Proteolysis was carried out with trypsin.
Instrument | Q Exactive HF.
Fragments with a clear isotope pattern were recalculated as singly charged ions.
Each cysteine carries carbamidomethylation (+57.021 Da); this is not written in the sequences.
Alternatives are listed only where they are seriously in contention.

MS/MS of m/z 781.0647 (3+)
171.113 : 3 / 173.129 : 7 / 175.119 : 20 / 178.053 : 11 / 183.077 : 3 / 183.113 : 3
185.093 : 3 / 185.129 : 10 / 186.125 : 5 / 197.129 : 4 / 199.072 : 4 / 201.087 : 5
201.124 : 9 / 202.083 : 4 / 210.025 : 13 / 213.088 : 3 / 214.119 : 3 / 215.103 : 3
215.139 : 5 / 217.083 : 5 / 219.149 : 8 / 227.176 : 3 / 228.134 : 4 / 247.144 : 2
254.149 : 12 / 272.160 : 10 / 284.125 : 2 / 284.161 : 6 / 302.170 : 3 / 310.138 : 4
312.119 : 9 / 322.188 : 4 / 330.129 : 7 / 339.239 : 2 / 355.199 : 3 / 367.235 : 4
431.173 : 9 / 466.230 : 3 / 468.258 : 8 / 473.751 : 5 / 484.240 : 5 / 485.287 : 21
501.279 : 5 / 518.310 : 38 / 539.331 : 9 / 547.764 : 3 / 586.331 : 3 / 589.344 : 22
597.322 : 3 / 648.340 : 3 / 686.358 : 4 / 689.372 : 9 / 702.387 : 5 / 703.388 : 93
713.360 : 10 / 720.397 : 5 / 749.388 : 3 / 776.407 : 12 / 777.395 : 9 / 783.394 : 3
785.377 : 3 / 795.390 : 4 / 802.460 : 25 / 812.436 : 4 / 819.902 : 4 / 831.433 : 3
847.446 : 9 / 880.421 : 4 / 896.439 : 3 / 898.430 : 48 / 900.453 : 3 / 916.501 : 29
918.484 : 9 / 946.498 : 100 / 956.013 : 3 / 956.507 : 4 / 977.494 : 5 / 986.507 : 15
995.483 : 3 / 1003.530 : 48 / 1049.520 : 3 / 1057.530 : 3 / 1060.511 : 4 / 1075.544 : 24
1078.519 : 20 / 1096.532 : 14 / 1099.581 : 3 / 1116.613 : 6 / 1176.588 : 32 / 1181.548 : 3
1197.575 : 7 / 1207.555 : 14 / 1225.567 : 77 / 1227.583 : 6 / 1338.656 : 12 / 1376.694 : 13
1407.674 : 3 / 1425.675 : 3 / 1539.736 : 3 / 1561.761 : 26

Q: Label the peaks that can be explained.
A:
- y_1+, 175.119
- y_2+, 322.188
- y_4+, 518.310
- y_5+, 589.344
- y_6+, 703.388
- y_7+, 802.460
- y_8+, 916.501
- y_9+, 1003.530
- y_10+, 1116.613
- y_17++, 956.013
- b_2+, 201.087
- b_3+, 330.129
- b_4+, 431.173
- b_7+, 783.394
- b_8+, 898.430
- b_9+, 995.483
- b_10+, 1096.532
- b_11+, 1225.567
- b_12+, 1338.656
- b_13+, 1425.675
- b_13++, 713.360
- b_14+, 1539.736
- b_15++, 819.902
- y_4-NH3+, 501.279
- y_6-NH3+, 686.358
- y_9-NH3+, 986.507
- y_10-NH3+, 1099.581
- b_2-H2O+, 183.077
- b_3-H2O+, 312.119
- b_8-H2O+, 880.421
- b_10-H2O+, 1078.519
- b_11-H2O+, 1207.555
- b_13-H2O+, 1407.674
- b_20-NH3++, 1075.544
- a_11+, 1197.575
- internal IS-CO, 173.129
- internal IS-H2O, 183.113
- internal DP-CO, 185.093
- internal NV-CO, 186.125
- internal PV, 197.129
- internal SE-H2O, 199.072
- internal IS, 201.124
- internal SN, 202.083
- internal DP, 213.088
- internal NV, 214.119
- internal VD, 215.103
- internal SE, 217.083
- internal VF-CO, 219.149
- internal VF, 247.144
- internal PRVD, 468.258
- y_17++ 13C, 956.507

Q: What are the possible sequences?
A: (+42.01)-ASETPRVDPTEISNVNAPVFR
Assignment confidence: very high